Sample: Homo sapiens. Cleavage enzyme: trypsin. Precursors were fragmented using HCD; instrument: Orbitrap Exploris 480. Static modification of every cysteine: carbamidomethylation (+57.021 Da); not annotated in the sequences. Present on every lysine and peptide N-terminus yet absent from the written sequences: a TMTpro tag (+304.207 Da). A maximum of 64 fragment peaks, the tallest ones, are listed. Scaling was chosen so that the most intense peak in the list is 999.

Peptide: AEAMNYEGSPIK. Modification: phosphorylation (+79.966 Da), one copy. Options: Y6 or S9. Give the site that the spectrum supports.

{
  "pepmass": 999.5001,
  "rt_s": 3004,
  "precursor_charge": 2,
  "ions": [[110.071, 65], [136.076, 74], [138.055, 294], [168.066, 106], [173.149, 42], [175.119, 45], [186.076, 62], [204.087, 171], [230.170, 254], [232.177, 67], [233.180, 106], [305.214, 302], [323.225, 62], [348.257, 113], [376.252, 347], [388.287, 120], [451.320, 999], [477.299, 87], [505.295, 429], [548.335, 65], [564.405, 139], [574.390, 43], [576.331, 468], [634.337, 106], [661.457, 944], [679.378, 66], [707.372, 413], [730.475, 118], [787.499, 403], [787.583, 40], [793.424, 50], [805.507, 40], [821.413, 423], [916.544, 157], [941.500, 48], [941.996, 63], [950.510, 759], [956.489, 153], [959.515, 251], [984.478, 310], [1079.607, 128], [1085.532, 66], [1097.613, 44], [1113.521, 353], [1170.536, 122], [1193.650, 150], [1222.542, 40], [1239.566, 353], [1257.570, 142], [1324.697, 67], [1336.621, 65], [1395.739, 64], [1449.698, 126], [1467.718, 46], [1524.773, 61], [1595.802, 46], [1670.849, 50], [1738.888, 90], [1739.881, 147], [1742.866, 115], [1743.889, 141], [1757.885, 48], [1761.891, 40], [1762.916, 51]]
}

Ion(s) b6+ at 984.478, b7+ at 1113.521 and b8+ at 1170.536: match for S9, no match for Y6. S9 is the site: AEAMNYEGS[Phospho]PIK.

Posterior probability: 0.99
Peak identities:
- imm. Y, 136.08
- whole tag, 305.21
- a1+, 348.26
- b1+, 376.25
- y1+, 451.32
- a2+, 477.30
- b2+, 505.30
- a3+, 548.34
- y2+, 564.41
- b3+, 576.33
- y3+, 661.46
- a4+, 679.38
- b4+, 707.37
- y4-H3PO4+, 730.48
- y5-H3PO4+, 787.50
- a5+, 793.42
- b5+, 821.41
- y6-H3PO4+, 916.54
- precursor-H3PO4++, 950.51
- a6+, 956.49
- b6+, 984.48
- y7-H3PO4+, 1079.61
- a7+, 1085.53
- b7+, 1113.52
- b8+, 1170.54
- y8-H3PO4+, 1193.65
- b9-H3PO4+, 1239.57
- y9-H3PO4+, 1324.70
- b10-H3PO4+, 1336.62
- y10-H3PO4+, 1395.74
- b11-H3PO4+, 1449.70
- y11-H3PO4+, 1524.77